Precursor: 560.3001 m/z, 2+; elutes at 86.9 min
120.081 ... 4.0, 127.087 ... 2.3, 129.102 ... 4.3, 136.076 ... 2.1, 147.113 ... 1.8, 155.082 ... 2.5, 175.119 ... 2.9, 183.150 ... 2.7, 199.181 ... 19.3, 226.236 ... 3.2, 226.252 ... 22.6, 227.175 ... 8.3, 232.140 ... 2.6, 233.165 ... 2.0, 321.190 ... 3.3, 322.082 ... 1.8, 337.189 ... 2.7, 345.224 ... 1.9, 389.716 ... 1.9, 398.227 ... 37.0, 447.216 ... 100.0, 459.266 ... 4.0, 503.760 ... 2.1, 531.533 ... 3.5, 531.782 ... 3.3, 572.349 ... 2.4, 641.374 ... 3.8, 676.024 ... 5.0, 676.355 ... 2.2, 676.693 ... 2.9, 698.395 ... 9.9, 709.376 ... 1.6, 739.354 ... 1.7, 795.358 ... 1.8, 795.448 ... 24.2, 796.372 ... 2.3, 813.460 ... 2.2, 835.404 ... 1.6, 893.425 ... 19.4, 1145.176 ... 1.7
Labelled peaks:
175.119 y1 +R
232.140 y2 +G
345.224 y3 +L
459.266 y4 +N
572.349 y5 +L
739.354 y6 +S[Phospho]
796.372 y7 +G
893.425 y8 +P
447.216 y8^2
503.760 y9^2 +L
227.175 b2 +LL
641.374 y6-H3PO4
321.190 y6-H3PO4^2
698.395 y7-H3PO4
795.448 y8-H3PO4
398.227 y8-H3PO4^2
199.181 a2
127.087 PG-CO internal
155.082 PG internal
322.082 PGS[Phospho] internal
Ranked matches:
#1 LLPGS[Phospho]LNLGR [very high]
Modified residues: phosphorylation on S5
Share of listed intensity explained: 78%
Cleavages seen: 9 of 9
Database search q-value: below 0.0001
Organism: Arabidopsis thaliana
Observed mass: 1118.586 Da
Order not shown by the fragments: none

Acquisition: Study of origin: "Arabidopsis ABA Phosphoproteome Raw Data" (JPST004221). The sample is from Arabidopsis thaliana. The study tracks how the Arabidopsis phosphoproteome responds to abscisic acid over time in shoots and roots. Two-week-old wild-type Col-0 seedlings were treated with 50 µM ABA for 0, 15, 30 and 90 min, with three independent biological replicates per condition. The protein sample was treated with trypsin for digestion. Fragmentation: HCD; instrument: Q Exactive.